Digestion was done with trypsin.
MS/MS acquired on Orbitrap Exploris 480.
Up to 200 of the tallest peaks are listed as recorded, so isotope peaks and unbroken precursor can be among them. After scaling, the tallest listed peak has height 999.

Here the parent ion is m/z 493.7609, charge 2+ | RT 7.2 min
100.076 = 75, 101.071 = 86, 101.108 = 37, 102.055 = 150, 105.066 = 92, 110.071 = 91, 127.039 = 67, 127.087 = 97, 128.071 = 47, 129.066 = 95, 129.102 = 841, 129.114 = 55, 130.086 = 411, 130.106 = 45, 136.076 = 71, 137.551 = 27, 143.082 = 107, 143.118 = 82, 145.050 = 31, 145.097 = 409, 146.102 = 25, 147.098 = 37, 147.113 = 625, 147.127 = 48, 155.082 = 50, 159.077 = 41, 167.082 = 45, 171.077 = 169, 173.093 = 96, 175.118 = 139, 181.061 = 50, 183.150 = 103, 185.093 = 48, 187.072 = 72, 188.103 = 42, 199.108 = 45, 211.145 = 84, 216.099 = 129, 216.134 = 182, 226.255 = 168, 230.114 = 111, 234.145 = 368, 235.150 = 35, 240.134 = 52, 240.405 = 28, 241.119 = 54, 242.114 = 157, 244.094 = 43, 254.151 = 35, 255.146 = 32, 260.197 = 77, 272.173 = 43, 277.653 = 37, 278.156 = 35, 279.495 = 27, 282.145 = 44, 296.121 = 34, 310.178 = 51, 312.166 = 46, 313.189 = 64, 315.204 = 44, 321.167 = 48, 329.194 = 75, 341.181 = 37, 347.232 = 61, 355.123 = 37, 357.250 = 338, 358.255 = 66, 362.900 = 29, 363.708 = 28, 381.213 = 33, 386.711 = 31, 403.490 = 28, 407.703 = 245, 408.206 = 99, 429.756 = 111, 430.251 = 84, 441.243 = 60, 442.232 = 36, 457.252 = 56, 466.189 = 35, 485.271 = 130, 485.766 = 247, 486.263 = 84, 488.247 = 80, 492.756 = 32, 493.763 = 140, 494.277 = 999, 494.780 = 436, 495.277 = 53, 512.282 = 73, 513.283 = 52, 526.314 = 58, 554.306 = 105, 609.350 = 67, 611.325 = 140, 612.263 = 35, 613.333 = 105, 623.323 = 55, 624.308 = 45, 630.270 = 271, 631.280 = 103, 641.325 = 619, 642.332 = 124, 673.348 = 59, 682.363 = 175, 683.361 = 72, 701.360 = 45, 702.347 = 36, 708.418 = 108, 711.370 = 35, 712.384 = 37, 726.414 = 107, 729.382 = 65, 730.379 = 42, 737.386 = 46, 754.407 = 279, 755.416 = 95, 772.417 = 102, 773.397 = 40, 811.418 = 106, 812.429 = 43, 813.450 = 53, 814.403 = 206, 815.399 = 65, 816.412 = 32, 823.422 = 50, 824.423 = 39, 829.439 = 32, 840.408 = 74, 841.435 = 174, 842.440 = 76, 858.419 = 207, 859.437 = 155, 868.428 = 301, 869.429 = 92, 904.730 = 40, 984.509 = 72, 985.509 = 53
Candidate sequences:
#1 KEEQDPLK - 95%
PTMs: none
Precursor mass error: -0.8 ppm
Explained intensity: 24%
Bonds covered: 5 of 7
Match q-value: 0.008
Measured neutral mass: 985.507 Da
Residues whose order the peaks leave open: E3-D5
Labelled peaks:
  147.113 y1
  260.197 y2
  357.250 y3
  729.382 y6
  858.419 y7
  630.270 b5
  840.408 b7
  129.102 y1-H2O
  130.086 y1-NH3
  711.370 y6-H2O
  240.134 b2-H2O
  241.119 b2-NH3
  612.263 b5-H2O
  101.108 a1
  493.763 precursor²⁺
  101.071 Imm-Q
  102.055 Imm-E
  130.106 y1-H2O isotope
  358.255 y3 isotope
  730.379 y6 isotope